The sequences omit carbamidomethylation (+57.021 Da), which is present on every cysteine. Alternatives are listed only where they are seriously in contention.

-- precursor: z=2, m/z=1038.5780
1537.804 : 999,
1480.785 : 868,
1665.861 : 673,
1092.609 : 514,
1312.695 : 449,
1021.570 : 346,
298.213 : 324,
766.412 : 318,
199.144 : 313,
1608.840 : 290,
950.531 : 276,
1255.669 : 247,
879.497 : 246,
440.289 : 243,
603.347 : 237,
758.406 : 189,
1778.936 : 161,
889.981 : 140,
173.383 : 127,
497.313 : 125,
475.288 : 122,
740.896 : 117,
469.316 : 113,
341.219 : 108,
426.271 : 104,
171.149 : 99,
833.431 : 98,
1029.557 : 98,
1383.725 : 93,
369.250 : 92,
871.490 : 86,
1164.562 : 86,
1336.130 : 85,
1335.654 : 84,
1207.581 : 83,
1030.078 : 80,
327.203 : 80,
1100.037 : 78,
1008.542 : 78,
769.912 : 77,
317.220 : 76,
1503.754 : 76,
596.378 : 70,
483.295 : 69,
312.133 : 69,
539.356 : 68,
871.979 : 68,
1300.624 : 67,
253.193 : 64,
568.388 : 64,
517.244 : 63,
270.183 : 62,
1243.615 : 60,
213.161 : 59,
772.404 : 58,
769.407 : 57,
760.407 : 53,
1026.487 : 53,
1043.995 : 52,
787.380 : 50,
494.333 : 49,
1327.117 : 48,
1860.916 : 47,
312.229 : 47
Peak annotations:
| m/z | ion |
|---|---|
| 317.220 | y3 |
| 475.288 | y5 |
| 603.347 | y7 |
| 766.412 | y8 |
| 879.497 | y9 |
| 950.531 | y10 |
| 1021.570 | y11 |
| 1092.609 | y12 |
| 1255.669 | y13 |
| 1312.695 | y14 |
| 1383.725 | y15 |
| 1480.785 | y16 |
| 740.896 | y16^2 |
| 1537.804 | y17 |
| 769.407 | y17^2 |
| 1608.840 | y18 |
| 1665.861 | y19 |
| 833.431 | y19^2 |
| 1778.936 | y20 |
| 889.981 | y20^2 |
| 199.144 | b2 |
| 298.213 | b3 |
| 539.356 | b6 |
| 596.378 | b7 |
| 760.407 | y17-H2O^2 |
| 171.149 | a2 |
| 213.161 | int. VL |
| 270.183 | int. VLG |
| 312.229 | int. VVL |
| 327.203 | int. AAAL |
| 341.219 | int. VLGA |
| 369.250 | int. VVLG |
| 769.912 | y17^2 isotope |
Rank 1: VVVLGAGPAGYAAALYGASAGLK (very strong)
Mods: none; Calculated monoisotopic mass: 2075.1415 Da; Precursor error: -0.0 ppm; Intensity explained: 75%; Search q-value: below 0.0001; Taxon: Ferrimicrobium acidiphilum; Neutral mass: 2075.141 Da; Specificity: one end was not made by the enzyme; Stretches of unproven order: G17-A18, S19-A20, G21-K23

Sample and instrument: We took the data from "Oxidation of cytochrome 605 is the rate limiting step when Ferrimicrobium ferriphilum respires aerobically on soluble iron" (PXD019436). Source organism: Ferrimicrobium acidiphilum DSM 19497. Sample conditions: strain: DSM 19497; material: cells. Protease used: trypsin. Instrument = Orbitrap Fusion; fragmentation = HCD.